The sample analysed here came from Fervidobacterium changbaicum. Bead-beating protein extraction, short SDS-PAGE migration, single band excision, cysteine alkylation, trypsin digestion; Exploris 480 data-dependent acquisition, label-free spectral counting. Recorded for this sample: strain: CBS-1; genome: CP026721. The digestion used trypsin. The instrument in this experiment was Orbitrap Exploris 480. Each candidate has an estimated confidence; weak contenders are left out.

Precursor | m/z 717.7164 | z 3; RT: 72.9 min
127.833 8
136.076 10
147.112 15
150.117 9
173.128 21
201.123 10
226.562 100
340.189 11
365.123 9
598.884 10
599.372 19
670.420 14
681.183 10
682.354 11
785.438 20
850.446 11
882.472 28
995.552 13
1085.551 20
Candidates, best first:
1. SLGYKGYILAGDGADAPELIK, 0.90
PTMs: none; Elemental formula: C98H155N23O31; Monoisotopic mass: 2150.1259 Da; Precursor mass error: +0.7 ppm; Intensity explained: 52%; Backbone bonds with an ion: 8 of 20; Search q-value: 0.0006; Protein's organism: Fervidobacterium changbaicum; Precursor neutral mass: 2150.127 Da; Residues the ladder does not order: S1-L2, G3-I8, G11-A14, P17-I20
Peak labels:
127.833 8 n/a
136.076 10 Imm-Y
147.112 15 y1
150.117 9 n/a
173.128 21 a2
201.123 10 b2
226.562 100 n/a
340.189 11 PEL internal
365.123 9 n/a
598.884 10 n/a
599.372 19 y5
670.420 14 y6
681.183 10 n/a
682.354 11 n/a
785.438 20 y7
850.446 11 n/a
882.472 28 b8
995.552 13 b9
1085.551 20 y11